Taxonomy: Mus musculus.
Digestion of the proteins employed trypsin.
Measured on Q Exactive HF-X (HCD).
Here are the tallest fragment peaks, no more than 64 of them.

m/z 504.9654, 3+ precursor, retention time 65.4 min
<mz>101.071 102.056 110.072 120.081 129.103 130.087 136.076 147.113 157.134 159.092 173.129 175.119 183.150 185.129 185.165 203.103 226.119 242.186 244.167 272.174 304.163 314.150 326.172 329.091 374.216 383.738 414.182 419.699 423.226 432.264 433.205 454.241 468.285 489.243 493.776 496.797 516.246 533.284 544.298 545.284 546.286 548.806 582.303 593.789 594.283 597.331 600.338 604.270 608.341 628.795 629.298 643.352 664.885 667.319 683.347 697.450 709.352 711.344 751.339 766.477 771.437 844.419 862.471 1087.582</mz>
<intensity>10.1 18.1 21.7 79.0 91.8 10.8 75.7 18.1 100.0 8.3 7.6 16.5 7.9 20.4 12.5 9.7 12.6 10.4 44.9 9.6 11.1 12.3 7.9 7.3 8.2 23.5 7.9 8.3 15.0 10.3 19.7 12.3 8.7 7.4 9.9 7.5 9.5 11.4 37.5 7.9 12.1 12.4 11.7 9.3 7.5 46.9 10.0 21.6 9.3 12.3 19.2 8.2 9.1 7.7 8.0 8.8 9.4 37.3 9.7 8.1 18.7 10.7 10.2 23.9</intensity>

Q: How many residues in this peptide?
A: It has 13 residues.

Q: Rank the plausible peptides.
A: AIIKPQYVDQIPK (prob. 99%)

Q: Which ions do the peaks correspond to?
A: y1 = 147.113 | y2 = 244.167 | y5 = 600.338 | y7 = 862.471 | y9 = 1087.582 | y9++ = 544.298 | y10++ = 608.341 | y11++ = 664.885 | b2 = 185.129 | y1-H2O = 129.103 | y1-NH3 = 130.087 | y4-NH3 = 468.285 | y7-NH3++ = 423.226 | a2 = 157.134 | immonium Q = 101.071 | immonium Y = 136.076